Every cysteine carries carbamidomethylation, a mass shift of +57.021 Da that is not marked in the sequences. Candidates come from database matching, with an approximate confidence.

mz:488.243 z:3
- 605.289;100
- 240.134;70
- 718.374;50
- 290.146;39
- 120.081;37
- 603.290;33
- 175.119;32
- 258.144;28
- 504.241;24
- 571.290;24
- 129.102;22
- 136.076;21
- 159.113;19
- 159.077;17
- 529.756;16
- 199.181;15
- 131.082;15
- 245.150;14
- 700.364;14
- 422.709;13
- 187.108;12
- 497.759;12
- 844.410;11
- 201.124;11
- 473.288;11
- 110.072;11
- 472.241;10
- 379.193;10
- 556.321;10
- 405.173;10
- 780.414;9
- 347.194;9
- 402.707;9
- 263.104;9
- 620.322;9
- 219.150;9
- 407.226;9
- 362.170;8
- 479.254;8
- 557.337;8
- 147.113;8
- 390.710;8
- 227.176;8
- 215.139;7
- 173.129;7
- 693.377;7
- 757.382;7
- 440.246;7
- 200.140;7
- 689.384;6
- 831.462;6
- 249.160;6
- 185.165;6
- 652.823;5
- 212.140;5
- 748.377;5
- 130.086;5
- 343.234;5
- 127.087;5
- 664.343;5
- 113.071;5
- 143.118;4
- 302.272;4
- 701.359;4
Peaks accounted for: 110.07 [Imm-H], 120.08 [Imm-F], 131.08 [a2], 159.08 [b2], 175.12 [y1], 240.13 [b3-H2O], 258.14 [b3], 347.19 [y6-CH4SO^2], 362.17 [VFD internal], 379.19 [y6^2], 390.71 [y7-CH4SO^2], 422.71 [y7^2], 440.25 [y8-CH4SO^2], 472.24 [y8^2], 473.29 [y4], 497.76 [y9-CH4SO^2], 529.76 [y9^2], 556.32 [y5-CH4SO], 571.29 [y10-CH4SO^2], 603.29 [y10^2], 620.32 [y5], 652.82 [y11^2], 693.38 [y6-CH4SO], 757.38 [y6], 780.41 [y7-CH4SO], 844.41 [y7]
ID: ASVFDVSHM[Oxidation]GQIR
P(correct): 0.99
Lower-ranked matches: nothing close
Monoisotopic mass: 1461.7034 Da; Bond coverage: 9 of 12; Protein's organism: Ectocarpus siliculosus
Likely interfering peptide: GSLLTVDDR (2+), giving 290.15 [y2], 405.17 [y3], 504.24 [y4], 605.29 [y5], 718.37 [y6], 831.46 [y7]

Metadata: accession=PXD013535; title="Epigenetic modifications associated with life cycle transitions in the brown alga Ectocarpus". The sample under study is from Ectocarpus siliculosus. Sample conditions: strain: Ec32; material: histones from isolated nuclei; extract: acid-extracted histones, SDS-PAGE gel band, protease digest. Proteins were proteolysed with trypsin. Instrument = Q Exactive HF-X; fragmentation = HCD.